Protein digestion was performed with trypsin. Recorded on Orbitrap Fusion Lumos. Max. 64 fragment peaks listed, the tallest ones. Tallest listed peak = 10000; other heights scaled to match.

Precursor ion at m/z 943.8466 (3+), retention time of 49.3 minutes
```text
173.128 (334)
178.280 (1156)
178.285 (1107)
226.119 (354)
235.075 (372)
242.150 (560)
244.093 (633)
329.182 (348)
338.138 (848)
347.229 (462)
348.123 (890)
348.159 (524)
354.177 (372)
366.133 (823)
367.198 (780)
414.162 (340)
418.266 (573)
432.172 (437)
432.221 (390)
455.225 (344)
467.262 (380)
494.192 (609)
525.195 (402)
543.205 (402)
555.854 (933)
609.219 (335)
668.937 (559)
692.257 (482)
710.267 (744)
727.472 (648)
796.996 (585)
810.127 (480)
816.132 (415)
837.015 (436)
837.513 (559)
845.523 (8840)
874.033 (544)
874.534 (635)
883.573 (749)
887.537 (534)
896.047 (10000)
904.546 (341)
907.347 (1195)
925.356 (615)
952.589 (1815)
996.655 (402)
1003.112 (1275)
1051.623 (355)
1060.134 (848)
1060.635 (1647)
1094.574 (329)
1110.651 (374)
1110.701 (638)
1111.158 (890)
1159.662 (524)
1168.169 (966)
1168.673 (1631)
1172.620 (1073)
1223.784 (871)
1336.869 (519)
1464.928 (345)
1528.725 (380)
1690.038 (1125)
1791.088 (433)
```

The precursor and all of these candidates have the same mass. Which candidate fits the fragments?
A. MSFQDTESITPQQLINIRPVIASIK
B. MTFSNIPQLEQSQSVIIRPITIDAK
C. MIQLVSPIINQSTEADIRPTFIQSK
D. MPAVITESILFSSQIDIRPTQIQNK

Best fit: A
A count of matched b and y ions gives 20 for A, 0 for B, 1 for C and 0 for D.

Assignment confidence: very strong
Explained peaks: int. PQ 226.119, int. QL 242.150, int. QD 244.093, y3 347.229, int. PQQ 354.177, y4 418.266, int. TPQQ 455.225, int. PQQL 467.262, y10^2 555.854, y12^2 668.937, y7 727.472, y14^2 796.996, y15-17^2 837.015, y15-17^2 isotope 837.513, y15^2 845.523, y8 883.573, y16-17^2 887.537, y16^2 896.047, y17^2 952.589, y9 996.655, y19-18^2 1051.623, y19^2 1060.635, y10 1110.701, y20^2 1111.158, y21-18^2 1159.662, y21^2 1168.673, y11 1223.784, y12 1336.869, y13 1464.928, y15 1690.038, y16 1791.088